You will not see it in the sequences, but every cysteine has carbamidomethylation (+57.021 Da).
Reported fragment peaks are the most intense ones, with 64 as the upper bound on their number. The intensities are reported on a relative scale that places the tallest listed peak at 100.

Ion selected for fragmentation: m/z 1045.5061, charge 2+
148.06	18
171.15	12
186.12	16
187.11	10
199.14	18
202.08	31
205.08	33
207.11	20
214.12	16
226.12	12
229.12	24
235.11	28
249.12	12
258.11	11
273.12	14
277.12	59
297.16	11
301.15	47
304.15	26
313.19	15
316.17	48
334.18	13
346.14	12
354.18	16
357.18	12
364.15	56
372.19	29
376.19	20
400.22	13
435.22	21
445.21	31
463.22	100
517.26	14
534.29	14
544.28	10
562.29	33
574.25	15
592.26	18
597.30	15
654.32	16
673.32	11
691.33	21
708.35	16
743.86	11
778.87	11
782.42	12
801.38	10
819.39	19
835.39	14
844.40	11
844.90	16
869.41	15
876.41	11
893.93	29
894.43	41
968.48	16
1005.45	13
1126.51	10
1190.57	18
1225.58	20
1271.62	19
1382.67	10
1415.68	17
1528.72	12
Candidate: VSFEVEQGQ(+0.98)KGPQASNVVGE (prob. 95%)
PTMs: deamidation on Q9 | Elemental formula: C89H140N24O34 | Monoisotopic mass: 2088.9964 Da | Precursor error: +0.6 ppm | Bonds covered: 16 of 19 | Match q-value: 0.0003 | From protein: Cold shock protein (cspV, B6EP01) | Residues: 50-69 | Organism: Aliivibrio salmonicida | Precursor neutral mass: 2088.998 Da | Order taken from the database: V1-S2, K10-G11, P12-Q13
Fragment annotation: 463.22 = b4, 277.12 = internal FE, 364.15 = internal SFE, 316.17 = b3-H2O, 301.15 = internal SNV, 894.43 = b17++ isotope, 562.29 = b5, 205.08 = y2, 202.08 = internal SN, 445.21 = b4-H2O, 893.93 = b17++, 372.19 = internal GQ(+0.98)KG, 235.11 = internal SF, 304.15 = y3, 229.12 = internal EV, 691.33 = b6, 435.22 = a4, 376.19 = internal FEV, 207.11 = internal SF-CO, 819.39 = b7, 1271.62 = y13, 1190.57 = b11, 148.06 = y1, 199.14 = internal VV, 1415.68 = b13, 186.12 = internal KG, 214.12 = internal NV, 844.90 = b16++ isotope, 708.35 = b13++, 354.18 = internal GPQA, 313.19 = internal NVV, 597.30 = internal PQASNV, 534.29 = a5, 517.26 = y5, 273.12 = internal ASN, 835.39 = b16-H2O++, 334.18 = b3, 1005.45 = b9, 400.22 = internal SNVV, 171.15 = internal VV-CO, 1528.72 = y15, 226.12 = internal PQ, 249.12 = internal FE-CO, 346.14 = internal SFE-H2O, 357.18 = internal VEQ, 778.87 = b15-NH3++, 297.16 = internal PQA, 743.86 = b14++, 876.41 = b8, 844.40 = b16++, 673.32 = b6-H2O, 258.11 = internal EQ, 1382.67 = y14-NH3, 544.28 = b5-H2O, 187.11 = b2, 801.38 = b7-H2O

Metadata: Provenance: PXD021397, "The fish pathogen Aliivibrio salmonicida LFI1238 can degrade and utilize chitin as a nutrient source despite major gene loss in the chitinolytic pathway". Biological source: Aliivibrio salmonicida LFI1238. The sample: strain: LFI1238; medium: minimal medium with 1% beta-chitin as sole carbon source; time: mid-exponential phase. The sample was digested using trypsin. Acquired on Q Exactive with HCD.